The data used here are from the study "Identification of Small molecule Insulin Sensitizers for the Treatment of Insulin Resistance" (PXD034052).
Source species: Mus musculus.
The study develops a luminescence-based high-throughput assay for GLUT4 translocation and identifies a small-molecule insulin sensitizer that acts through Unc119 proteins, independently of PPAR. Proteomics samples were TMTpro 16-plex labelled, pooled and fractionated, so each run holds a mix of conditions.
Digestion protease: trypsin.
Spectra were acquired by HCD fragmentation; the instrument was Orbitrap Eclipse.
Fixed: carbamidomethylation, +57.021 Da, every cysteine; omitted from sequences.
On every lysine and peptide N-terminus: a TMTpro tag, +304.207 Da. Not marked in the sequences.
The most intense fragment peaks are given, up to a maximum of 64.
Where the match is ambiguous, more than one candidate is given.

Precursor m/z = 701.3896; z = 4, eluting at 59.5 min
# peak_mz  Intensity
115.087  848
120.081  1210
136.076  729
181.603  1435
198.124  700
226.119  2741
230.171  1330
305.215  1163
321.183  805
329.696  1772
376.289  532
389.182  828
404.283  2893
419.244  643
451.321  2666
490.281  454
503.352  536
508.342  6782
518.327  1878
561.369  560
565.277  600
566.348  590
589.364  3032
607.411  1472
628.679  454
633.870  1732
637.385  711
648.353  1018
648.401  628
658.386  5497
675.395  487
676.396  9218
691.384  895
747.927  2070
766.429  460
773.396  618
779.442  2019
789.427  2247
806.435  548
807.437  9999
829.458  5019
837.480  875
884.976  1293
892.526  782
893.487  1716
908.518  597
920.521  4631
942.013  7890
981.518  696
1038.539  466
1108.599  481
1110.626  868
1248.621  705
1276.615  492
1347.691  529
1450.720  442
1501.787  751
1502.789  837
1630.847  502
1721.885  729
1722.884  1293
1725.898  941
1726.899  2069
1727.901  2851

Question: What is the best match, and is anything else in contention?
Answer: VNASMLPQYIDRPVCFVGK
Posterior probability: 0.99

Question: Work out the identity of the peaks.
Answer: {"807.437": "b_5", "676.396": "b_4", "942.013": "y_13^2+", "508.342": "y_2", "658.386": "b_4-H2O", "829.458": "y_11^2+", "920.521": "b_6", "589.364": "b_3", "404.283": "b_1", "226.119": "int PQ", "451.321": "y_1", "789.427": "b_5-H2O", "747.927": "y_10^2+", "779.442": "a_5", "518.327": "b_2", "633.870": "y_8^2+", "893.487": "y_12^2+", "607.411": "y_3", "884.976": "y_12-NH3^2+", "120.081": "Imm-F", "305.215": "cleaved tag", "691.384": "y_9^2+", "1110.626": "y_7", "389.182": "int PQY", "892.526": "a_6", "136.076": "Imm-Y", "198.124": "int PQ-CO", "648.401": "a_4", "773.396": "int PQYIDR", "561.369": "a_3", "376.289": "a_1"}